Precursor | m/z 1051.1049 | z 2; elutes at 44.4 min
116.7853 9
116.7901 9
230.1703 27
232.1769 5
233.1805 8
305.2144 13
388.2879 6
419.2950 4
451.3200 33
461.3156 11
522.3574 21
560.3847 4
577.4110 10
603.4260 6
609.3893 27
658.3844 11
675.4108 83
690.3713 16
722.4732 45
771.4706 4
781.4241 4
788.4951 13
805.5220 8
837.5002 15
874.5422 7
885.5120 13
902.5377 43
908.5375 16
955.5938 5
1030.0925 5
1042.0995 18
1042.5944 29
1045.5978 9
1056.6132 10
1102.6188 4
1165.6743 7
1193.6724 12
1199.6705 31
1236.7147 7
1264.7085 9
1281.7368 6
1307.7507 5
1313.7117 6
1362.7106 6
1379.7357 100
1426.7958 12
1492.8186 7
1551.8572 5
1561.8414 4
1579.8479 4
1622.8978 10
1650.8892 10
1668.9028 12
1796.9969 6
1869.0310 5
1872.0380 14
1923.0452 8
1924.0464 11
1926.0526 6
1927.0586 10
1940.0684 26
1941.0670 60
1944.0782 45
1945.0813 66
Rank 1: [TMTpro]-RVDINPGHADLSAK[TMTpro], 0.50 or [TMTpro]-RVDLNPGHADLSAK[TMTpro], 0.45
The I/L forms fit the peaks equally well.
Interpreted peaks for the leading candidate:
* 305.2144 = cleaved tag
* 451.3200 = y1
* 461.3156 = b1
* 522.3574 = y2
* 560.3847 = b2
* 609.3893 = y3
* 658.3844 = b3-17
* 675.4108 = b3
* 690.3713 = b10^2
* 722.4732 = y4
* 771.4706 = b4-17
* 781.4241 = b12-18^2
* 788.4951 = b4
* 837.5002 = y5
* 874.5422 = a5
* 885.5120 = b5-17
* 902.5377 = b5
* 908.5375 = y6
* 1042.0995 = precursor-18^2
* 1042.5944 = precursor-17^2
* 1045.5978 = y7
* 1056.6132 = b7
* 1102.6188 = y8
* 1165.6743 = a8
* 1193.6724 = b8
* 1199.6705 = y9
* 1236.7147 = a9
* 1264.7085 = b9
* 1313.7117 = y10
* 1362.7106 = b10-17
* 1379.7357 = b10
* 1426.7958 = y11
* 1492.8186 = b11
* 1551.8572 = a12
* 1561.8414 = b12-18
* 1579.8479 = b12
* 1622.8978 = a13
* 1650.8892 = b13

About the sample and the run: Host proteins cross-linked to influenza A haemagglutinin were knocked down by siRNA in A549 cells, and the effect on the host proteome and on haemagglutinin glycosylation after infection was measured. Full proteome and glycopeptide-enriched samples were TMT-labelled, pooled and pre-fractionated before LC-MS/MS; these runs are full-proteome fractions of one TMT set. Conditions of this sample: organism: Homo sapiens; influenza A virus; strain: A549; material: cells; fraction: F14. The protease here was trypsin. Ion dissociation was performed by HCD.